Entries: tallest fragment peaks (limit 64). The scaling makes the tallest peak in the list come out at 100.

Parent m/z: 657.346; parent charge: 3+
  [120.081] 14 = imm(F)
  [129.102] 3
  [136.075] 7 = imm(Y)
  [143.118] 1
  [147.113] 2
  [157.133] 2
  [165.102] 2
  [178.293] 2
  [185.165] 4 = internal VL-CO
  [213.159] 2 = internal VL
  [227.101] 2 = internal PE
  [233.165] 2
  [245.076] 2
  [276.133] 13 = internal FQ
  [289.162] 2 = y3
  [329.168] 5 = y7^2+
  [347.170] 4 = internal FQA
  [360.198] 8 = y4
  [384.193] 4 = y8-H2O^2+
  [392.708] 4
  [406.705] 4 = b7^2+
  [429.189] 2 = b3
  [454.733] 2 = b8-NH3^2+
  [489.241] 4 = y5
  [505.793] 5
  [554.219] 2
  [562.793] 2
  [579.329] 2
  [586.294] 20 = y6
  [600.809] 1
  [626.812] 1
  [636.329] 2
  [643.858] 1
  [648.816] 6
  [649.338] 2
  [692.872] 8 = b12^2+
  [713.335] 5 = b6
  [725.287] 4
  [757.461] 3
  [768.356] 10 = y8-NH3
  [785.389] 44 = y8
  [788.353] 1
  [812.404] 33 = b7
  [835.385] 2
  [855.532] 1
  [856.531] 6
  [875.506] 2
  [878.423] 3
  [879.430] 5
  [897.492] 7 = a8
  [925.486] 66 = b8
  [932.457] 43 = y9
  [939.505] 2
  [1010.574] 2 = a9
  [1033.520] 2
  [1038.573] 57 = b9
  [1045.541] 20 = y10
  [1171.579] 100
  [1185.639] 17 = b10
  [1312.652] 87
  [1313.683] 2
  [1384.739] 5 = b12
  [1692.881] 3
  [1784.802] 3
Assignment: YQHVGQVLLFQAPEAGGR - very high, 99%
Mods: none; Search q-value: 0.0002; Source protein: Integrin alpha-L (Itgal, P24063); Protein positions: 425-442; Organism: Mus musculus

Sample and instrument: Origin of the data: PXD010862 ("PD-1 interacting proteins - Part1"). Taxonomy: Mus musculus. Experimental condition: material: CD4+ effector T cells; extract: Strep-Tactin affinity purification of PD-1 complexes. Peptides were produced with trypsin as the protease. Spectra were acquired on Orbitrap Fusion Lumos. Processing: isotope clusters collapsed and converted to charge 1; other peaks left as measured.